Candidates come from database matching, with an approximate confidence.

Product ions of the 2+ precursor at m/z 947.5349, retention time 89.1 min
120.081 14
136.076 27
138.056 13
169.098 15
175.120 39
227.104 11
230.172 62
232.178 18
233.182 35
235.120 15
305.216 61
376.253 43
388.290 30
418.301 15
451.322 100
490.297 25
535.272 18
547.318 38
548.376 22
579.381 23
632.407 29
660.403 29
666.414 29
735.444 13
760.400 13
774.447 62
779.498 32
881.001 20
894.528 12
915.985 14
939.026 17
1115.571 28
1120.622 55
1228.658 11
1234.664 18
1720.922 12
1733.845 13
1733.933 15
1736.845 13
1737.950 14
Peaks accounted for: 451.322 = y1, 579.381 = y2, 666.414 = y3, 779.498 = y4, 894.528 = y5, 1120.622 = y7, 1234.664 = y8, 376.253 = b1, 490.297 = b2, 547.318 = b3, 660.403 = b4, 774.447 = b5, 1115.571 = b8, 1228.658 = b9, 632.407 = a4, 939.026 = parent-NH3²⁺, 227.104 = internal PE, 305.216 = cleaved tag
Interpretation: [+304.2071]-ANGINPEDLSQK[+304.2071]
Est. probability: 0.99
Next best: none close
Modified residues: a TMTpro tag on the N-terminus and a TMTpro tag on K12
Chemical formula: C69[13C]14H138N18[15N]4O27
Calculated mass: 1893.0453 Da
Precursor mass error: +5.3 ppm
Intensity explained: 58%
Observed mass: 1893.055 Da

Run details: The origin of the sample is Mus musculus. Cleavage enzyme: trypsin. Fragmentation was carried out by HCD, with Orbitrap Exploris 480 as the instrument.